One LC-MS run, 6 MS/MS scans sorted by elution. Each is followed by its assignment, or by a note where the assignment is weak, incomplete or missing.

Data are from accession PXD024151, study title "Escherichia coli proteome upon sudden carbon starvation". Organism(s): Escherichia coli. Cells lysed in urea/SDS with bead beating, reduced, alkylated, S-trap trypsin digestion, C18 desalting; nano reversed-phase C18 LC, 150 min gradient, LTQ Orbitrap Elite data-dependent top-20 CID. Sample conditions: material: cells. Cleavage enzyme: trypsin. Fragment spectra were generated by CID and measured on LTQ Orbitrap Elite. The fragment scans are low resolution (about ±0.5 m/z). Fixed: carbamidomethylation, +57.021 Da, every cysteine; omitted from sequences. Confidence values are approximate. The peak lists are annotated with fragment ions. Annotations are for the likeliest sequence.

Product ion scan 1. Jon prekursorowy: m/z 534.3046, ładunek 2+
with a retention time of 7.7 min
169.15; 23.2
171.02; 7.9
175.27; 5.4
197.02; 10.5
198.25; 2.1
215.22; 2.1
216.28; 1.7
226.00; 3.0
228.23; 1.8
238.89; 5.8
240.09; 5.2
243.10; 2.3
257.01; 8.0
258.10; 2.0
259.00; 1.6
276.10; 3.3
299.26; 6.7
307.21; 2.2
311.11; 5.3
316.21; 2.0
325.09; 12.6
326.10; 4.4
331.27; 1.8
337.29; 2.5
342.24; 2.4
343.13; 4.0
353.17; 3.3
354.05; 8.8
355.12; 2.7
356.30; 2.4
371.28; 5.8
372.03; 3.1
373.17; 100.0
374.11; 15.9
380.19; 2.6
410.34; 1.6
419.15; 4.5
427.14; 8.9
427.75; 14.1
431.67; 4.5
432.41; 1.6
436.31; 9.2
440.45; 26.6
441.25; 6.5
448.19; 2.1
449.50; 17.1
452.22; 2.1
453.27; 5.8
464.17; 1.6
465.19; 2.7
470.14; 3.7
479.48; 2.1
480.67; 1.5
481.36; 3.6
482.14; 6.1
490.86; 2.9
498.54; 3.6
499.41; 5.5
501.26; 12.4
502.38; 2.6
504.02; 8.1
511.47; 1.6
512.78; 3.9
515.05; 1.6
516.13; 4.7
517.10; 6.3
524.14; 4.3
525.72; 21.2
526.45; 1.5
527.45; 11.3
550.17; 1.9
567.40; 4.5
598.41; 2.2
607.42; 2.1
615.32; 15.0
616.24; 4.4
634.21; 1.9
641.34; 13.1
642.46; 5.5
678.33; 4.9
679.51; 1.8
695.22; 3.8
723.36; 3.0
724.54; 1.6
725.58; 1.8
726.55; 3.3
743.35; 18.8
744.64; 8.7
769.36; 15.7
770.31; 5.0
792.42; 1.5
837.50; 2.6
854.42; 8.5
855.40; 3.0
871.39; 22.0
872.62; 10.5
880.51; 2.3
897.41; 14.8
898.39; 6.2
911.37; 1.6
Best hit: none found

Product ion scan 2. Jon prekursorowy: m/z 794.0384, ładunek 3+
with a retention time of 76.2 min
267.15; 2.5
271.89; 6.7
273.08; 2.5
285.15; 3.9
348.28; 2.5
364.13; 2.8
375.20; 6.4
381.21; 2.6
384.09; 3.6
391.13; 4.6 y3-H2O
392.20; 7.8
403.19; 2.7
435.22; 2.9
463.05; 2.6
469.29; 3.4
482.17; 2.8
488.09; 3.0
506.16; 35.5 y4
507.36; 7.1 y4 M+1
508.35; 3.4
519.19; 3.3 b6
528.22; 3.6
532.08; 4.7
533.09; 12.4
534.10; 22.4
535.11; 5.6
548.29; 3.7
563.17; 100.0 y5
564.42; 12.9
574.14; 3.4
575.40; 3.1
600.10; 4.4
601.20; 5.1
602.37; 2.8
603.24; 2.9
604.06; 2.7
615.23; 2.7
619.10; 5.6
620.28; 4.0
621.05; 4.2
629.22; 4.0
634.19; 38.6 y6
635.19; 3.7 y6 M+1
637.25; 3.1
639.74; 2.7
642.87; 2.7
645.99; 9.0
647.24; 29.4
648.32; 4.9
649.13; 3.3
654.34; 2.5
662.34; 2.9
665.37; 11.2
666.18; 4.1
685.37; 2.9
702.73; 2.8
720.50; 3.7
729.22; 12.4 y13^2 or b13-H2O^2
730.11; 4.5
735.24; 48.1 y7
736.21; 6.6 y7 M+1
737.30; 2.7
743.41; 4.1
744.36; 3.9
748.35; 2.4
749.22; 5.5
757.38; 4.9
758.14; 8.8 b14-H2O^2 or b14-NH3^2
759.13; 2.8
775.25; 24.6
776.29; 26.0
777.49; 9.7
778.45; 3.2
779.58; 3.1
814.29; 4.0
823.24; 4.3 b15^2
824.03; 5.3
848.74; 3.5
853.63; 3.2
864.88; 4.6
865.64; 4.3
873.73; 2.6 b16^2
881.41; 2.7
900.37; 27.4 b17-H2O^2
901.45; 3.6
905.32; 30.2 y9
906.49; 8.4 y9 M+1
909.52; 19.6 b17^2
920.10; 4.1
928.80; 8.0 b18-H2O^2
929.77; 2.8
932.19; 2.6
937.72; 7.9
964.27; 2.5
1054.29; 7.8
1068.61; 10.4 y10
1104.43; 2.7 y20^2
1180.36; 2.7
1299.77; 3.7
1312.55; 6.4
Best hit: TASSGDYNKN(-nh3)QYYGITAGPAYR
Certainty: unlikely, 30%
Also possible: TASSGDYN(-nh3)KNQYYGITAGPAYR - unlikely, 20%; TASSGDYNKNQ(-nh3)YYGITAGPAYR - unlikely, 10%
Positional isomers that this scan does not fully resolve.

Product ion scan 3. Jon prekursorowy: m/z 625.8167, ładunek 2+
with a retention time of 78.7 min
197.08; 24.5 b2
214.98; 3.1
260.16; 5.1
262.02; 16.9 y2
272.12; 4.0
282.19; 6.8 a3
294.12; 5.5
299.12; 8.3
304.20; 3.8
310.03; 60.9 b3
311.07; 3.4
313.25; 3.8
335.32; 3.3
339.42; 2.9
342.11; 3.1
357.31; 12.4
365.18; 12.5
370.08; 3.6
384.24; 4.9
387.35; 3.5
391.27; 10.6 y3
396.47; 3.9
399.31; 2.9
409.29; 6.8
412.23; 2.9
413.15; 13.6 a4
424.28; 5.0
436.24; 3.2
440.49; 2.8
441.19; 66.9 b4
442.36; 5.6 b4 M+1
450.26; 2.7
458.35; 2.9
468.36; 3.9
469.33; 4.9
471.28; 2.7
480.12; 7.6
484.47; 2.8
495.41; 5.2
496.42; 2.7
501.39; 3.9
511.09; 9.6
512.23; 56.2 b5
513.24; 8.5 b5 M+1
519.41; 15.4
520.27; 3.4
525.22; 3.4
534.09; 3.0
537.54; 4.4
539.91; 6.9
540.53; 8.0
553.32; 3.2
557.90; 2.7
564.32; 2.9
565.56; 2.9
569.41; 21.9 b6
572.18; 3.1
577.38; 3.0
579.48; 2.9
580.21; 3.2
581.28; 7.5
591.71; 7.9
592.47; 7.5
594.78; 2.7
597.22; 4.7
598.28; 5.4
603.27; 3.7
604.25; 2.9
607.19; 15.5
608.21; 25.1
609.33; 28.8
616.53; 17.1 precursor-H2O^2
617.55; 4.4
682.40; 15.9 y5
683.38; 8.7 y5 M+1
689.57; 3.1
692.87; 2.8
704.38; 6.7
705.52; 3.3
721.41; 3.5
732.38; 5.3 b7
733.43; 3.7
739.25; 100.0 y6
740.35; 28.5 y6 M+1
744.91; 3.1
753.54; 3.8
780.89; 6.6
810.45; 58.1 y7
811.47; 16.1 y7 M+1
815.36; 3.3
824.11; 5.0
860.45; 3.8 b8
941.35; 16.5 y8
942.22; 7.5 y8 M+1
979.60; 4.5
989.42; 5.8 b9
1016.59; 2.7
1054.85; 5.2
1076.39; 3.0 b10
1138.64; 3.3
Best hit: (+26)-LGLMAGYQESR
Certainty: probable, 90%
Share of listed intensity explained: 59% | Residues the ladder does not order: L1-G2

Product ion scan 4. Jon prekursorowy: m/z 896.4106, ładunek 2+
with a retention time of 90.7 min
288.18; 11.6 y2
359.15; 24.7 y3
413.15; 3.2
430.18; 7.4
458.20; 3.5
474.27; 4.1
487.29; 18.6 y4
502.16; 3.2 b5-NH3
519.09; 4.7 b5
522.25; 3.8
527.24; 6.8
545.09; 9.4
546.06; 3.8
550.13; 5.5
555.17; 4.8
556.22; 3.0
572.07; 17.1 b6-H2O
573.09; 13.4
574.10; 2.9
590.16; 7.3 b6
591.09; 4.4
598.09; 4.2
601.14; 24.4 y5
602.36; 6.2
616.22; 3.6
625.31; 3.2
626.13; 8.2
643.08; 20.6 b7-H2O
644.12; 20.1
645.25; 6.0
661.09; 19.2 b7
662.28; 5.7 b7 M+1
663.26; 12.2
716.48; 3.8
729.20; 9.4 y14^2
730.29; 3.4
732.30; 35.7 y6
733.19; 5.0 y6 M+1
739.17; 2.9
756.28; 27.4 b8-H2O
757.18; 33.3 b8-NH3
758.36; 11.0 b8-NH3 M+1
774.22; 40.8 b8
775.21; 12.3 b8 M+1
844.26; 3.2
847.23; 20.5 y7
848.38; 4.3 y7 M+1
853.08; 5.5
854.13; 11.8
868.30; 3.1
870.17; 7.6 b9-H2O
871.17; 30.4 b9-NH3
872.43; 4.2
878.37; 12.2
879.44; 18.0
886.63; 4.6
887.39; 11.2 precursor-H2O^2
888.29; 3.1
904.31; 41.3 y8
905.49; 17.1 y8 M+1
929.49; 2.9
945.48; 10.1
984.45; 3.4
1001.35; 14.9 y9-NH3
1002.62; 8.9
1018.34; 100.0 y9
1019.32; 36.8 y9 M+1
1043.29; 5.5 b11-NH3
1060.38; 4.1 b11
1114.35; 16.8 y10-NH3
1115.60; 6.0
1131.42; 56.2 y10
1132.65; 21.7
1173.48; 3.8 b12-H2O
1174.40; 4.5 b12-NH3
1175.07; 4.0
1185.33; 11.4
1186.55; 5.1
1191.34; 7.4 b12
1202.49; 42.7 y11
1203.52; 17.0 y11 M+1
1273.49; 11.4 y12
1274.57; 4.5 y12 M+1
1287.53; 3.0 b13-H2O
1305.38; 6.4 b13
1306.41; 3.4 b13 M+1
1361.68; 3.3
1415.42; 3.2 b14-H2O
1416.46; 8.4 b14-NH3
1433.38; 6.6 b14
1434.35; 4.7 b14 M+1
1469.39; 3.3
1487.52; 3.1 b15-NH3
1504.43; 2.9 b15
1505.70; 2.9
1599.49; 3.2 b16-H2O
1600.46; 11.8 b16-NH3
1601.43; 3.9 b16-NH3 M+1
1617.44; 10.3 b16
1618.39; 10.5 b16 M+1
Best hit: NGYN(-nh3)SAALNGDMNQALR
Certainty: possible, 50%
Also possible: N(-nh3)GYNSAALNGDMNQALR - unlikely, 20%
Positional isomers that this scan does not fully resolve.

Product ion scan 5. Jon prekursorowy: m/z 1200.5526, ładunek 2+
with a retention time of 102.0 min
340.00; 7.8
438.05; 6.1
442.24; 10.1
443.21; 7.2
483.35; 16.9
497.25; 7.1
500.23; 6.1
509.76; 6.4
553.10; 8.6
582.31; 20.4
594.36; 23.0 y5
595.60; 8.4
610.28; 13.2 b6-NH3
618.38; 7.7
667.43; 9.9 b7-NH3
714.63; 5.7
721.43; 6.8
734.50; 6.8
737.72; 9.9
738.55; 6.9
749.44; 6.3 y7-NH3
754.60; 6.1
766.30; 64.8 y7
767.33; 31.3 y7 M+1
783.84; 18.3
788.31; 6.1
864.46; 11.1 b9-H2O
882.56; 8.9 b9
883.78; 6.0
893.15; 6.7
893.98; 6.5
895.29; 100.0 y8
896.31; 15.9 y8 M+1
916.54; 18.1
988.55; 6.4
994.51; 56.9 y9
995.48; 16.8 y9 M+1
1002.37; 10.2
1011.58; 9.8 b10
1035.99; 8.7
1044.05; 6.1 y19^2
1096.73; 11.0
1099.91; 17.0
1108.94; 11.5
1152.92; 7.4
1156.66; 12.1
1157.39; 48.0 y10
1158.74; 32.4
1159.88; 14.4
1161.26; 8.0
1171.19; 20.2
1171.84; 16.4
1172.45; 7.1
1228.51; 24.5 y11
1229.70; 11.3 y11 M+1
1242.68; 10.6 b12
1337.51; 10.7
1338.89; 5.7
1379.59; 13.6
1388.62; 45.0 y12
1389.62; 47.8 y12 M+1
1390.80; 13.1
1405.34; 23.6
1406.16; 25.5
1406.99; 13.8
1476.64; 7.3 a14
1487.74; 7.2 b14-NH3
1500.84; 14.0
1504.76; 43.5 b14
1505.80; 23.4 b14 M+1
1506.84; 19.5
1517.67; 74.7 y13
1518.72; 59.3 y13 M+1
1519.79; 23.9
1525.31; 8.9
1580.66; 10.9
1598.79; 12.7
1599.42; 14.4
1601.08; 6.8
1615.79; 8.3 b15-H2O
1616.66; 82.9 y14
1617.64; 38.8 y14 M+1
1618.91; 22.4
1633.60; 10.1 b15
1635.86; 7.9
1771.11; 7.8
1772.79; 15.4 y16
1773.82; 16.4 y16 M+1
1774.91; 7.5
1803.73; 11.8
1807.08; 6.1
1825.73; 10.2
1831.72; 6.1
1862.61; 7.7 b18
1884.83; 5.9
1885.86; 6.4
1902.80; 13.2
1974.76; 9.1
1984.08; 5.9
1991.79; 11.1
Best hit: ALQGEQGVVECAYVEGDGQYAR with an M+1 precursor
Certainty: probable, 85%
Chemical formula: C101H155N29O37S | Share of listed intensity explained: 56% | Residues the ladder does not order: A1-Q3, G4-Q6, G7-V8, G16-D17, Q19-R22

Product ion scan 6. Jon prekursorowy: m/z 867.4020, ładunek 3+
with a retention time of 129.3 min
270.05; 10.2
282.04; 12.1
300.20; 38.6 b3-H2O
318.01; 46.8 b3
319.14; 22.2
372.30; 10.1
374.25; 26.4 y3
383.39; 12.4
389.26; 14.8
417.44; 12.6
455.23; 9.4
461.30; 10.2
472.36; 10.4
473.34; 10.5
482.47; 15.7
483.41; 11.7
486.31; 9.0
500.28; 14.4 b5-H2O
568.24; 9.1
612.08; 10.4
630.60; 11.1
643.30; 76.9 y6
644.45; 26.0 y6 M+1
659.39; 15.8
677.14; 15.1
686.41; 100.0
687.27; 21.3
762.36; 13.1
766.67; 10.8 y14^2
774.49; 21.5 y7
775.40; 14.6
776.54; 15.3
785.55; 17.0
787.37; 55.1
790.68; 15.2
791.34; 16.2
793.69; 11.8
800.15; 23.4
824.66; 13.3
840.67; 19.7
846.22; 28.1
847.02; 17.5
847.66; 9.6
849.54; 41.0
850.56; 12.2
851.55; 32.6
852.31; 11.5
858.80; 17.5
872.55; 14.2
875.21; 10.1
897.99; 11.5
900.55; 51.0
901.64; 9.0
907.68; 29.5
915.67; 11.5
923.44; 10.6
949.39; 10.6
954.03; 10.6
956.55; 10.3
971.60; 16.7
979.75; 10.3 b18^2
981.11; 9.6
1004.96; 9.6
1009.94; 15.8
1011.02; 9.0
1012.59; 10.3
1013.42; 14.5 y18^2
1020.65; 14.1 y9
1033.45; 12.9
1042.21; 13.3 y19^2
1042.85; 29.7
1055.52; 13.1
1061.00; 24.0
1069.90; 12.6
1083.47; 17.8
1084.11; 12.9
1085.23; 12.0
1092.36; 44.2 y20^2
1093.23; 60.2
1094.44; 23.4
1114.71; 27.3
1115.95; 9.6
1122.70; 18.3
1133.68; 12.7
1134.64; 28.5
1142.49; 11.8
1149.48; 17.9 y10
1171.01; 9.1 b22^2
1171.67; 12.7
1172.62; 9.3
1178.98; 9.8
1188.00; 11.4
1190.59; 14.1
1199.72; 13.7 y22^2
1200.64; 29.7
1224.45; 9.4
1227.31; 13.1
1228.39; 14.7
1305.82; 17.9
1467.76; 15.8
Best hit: TTDVTGTIELPEGVEM(ox)VMPGDNIK and a calcium ion in place of two protons (+37.947 Da), position not fixed by the fragments
Certainty: likely, 80%
Also possible: TTDVTGTIELPEGVEMVM(ox)PGDNIK and a calcium ion in place of two protons (+37.947 Da), position not fixed by the fragments - unlikely, 10%
Positional isomers that this scan does not fully resolve.